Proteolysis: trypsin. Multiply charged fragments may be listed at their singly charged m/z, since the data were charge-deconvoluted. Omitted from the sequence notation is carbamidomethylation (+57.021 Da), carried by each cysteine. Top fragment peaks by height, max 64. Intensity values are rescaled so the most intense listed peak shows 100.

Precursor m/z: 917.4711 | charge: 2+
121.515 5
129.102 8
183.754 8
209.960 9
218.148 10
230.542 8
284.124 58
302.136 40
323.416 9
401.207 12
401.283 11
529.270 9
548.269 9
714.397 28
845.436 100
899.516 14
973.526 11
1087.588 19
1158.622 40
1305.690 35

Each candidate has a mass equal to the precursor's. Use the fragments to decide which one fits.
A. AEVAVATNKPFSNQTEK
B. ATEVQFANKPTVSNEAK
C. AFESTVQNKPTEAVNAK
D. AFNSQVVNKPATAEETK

The answer is ATEVQFANKPTVSNEAK, option B. b and y ions matched: 0 for A, 10 for B, 1 for C and 0 for D.

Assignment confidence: very high, 99%
Fragment matches:
y1-H2O	129.102
y2	218.148
b3-H2O	284.124
b3	302.136
b4	401.207
b5	529.270
y5	548.269
y8	845.436
y9	973.526
y10	1087.588
y11	1158.622
y12	1305.690